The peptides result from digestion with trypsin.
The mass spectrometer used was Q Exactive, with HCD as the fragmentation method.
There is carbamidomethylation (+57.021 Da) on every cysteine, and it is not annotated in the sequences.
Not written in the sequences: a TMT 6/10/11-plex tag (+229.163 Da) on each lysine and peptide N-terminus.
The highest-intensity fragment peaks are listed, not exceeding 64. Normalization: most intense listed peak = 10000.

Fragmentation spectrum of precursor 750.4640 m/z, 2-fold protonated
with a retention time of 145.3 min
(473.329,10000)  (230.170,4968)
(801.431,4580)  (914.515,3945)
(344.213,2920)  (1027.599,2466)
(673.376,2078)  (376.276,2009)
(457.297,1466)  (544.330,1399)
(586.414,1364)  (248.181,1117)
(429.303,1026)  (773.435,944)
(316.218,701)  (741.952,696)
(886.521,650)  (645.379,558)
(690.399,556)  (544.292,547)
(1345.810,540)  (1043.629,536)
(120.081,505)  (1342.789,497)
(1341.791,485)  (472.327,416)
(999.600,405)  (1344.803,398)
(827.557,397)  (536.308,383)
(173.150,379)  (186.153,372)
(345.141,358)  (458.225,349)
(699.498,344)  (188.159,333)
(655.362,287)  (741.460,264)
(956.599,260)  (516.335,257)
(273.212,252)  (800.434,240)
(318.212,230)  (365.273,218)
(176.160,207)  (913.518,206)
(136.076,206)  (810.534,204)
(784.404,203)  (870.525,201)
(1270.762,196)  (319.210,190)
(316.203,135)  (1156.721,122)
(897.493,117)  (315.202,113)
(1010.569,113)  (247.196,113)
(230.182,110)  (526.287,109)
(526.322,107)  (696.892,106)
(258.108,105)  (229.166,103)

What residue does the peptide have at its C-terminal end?
Lysine [K].

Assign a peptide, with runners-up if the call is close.
NLSEQLLPK
Chance of being right: 0.99

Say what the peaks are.
376.276 y1
473.329 y2
586.414 y3
699.498 y4
827.557 y5
956.599 y6
1043.629 y7
1156.721 y8
344.213 b1
457.297 b2
544.330 b3
673.376 b4
801.431 b5
914.515 b6
1027.599 b7
810.534 y5-NH3
526.322 b3-H2O
655.362 b4-H2O
784.404 b5-NH3
897.493 b6-NH3
1010.569 b7-NH3
316.218 a1
429.303 a2
516.335 a3
645.379 a4
773.435 a5
886.521 a6
999.600 a7
741.460 prec-H2O++
741.952 prec-NH3++
258.108 internal EQ
345.141 internal SEQ
458.225 internal LSEQ
230.170 intact tag

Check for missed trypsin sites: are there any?
Zero.

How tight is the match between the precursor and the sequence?
Error in ppm: +0.6 (calculated m/z 750.4635).

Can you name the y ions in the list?
y1, y2, y3, y4, y5, y6, y7 and y8.

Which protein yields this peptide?
Nck-associated protein 1-like (NCKAP1L, P55160), residues 622 to 630.